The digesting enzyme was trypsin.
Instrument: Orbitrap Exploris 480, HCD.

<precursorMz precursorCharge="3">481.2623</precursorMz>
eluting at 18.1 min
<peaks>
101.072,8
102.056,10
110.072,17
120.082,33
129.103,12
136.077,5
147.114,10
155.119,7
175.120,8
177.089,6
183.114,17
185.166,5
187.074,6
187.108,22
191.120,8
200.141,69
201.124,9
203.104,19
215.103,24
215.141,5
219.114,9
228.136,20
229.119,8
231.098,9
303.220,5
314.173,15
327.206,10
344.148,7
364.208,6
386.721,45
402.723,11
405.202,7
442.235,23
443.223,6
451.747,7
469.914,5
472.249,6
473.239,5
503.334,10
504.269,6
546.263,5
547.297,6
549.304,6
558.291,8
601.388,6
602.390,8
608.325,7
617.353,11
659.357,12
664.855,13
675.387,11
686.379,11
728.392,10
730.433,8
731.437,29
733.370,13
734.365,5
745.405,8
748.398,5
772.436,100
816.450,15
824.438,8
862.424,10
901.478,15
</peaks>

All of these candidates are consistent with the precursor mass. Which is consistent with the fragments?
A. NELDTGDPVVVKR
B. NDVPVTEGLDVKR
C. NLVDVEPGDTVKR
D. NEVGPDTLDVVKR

Candidate C.

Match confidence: very strong
Peak assignments:
102.06  immonium E
175.12  y1
200.14  a2
228.14  b2
303.22  y2
314.17  internal VDV
327.21  b3
344.15  internal DVE
386.72  y7++
442.24  b4
503.33  y4
558.29  y10++
675.39  y6
772.44  y7
901.48  y8